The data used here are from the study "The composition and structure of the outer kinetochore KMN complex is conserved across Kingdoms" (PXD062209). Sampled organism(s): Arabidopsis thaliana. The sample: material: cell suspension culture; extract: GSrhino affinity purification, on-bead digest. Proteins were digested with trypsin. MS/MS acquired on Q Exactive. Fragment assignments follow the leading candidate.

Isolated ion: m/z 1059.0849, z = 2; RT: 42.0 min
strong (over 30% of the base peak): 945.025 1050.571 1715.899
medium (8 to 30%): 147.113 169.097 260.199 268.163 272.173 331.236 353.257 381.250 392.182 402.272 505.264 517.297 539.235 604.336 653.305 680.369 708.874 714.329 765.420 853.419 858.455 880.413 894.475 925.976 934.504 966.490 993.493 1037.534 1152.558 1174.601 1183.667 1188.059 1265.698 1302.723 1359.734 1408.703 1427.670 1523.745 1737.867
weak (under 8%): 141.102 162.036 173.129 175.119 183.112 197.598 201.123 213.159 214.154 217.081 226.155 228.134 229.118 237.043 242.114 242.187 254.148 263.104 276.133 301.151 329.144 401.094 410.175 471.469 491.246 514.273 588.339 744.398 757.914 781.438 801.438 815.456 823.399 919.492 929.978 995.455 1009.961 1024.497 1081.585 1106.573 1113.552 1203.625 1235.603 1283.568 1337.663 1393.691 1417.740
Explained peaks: 147.113: y1 +K, 260.199: y2 +L, 331.236: y3 +A, 402.272: y4 +A, 517.297: y5 +D, 588.339: y6 +A, 815.456: y8 +NL, 1183.667: y12, 945.025: y18²⁺, 229.118: b2 +LD, 392.182: b3 +Y, 505.264: b4 +L, 604.336: b5 +V, 934.504: b8 +SSR, 1203.625: b11 +PTA, 1302.723: b12 +V, 708.874: b13²⁺ +N, 765.420: b14²⁺ +L, 1715.899: b16 +AD, 858.455: b16²⁺, 242.187: y2-H2O, 201.123: a2, 1050.571: precursor-NH3²⁺, 213.159: int LV, 228.134: int NL, 329.144: int ADAA, 491.246: int DYLV
Peptide: LDYLVSSRPTAVNLADAALK - 0.99
Mods: none
Formula: C94H157N25O30
Calculated monoisotopic mass: 2116.1528 Da
Observed mass: 2116.155 Da